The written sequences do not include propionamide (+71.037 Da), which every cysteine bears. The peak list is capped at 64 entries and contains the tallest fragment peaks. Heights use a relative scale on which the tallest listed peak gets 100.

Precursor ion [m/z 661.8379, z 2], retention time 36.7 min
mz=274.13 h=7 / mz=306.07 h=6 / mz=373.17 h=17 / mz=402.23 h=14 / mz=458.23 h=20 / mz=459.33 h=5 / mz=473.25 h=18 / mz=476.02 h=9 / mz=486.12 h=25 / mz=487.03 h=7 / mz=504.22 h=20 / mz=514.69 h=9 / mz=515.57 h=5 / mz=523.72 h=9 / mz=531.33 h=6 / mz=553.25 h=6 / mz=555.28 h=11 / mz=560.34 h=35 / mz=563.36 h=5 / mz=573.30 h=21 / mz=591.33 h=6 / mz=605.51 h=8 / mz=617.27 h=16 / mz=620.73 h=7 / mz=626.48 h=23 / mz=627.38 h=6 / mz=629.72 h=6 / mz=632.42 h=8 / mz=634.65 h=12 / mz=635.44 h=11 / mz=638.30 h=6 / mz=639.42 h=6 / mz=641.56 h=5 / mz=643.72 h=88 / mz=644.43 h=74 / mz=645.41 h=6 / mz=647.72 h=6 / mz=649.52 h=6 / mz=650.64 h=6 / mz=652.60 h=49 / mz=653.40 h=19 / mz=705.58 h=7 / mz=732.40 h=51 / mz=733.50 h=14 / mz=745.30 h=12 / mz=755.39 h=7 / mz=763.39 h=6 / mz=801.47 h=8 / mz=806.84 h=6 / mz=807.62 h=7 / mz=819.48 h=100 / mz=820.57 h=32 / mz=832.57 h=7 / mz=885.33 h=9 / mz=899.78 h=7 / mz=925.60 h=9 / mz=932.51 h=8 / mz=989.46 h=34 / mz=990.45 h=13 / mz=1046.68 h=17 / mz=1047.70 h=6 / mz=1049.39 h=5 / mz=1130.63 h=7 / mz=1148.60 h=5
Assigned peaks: 274.13: y2+ | 306.07: a3+ | 373.17: b4-H2O+ | 402.23: y3+ | 473.25: y4+ | 486.12: b5-H2O+ or y10-H2O++ | 504.22: b5+ | 523.72: y11++ | 560.34: y5+ | 563.36: a6+ | 573.30: b6-H2O+ | 591.33: b6+ | 652.60: precursor-H2O++ | 732.40: y7+ | 733.50: y7+ isotope | 745.30: b8-H2O+ | 763.39: b8+ | 801.47: y8-H2O+ | 819.48: y8+ | 820.57: y8+ isotope | 932.51: y9+ | 989.46: y10+ | 990.45: y10+ isotope | 1046.68: y11+ | 1047.70: y11+ isotope | 1049.39: b11+ | 1130.63: b12-H2O+ | 1148.60: b12+
Peptide matches:
1) EFGGLSATSAQVR [almost certain, 99%]
Formula: C56H91N17O20; Calculated monoisotopic mass: 1321.6626 Da; Mass error: -1.0 ppm; Explained intensity: 55%; Bond coverage: 10 of 12; Order not fixed by the main ion series: E1-F2, A7-T8

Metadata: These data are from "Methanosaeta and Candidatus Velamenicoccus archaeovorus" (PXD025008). The protein sample was treated with trypsin for digestion. The fragmentation method was CID, and the measurements were made on LTQ Orbitrap Velos. Low-resolution MS/MS; allow 0.5 m/z on fragment masses.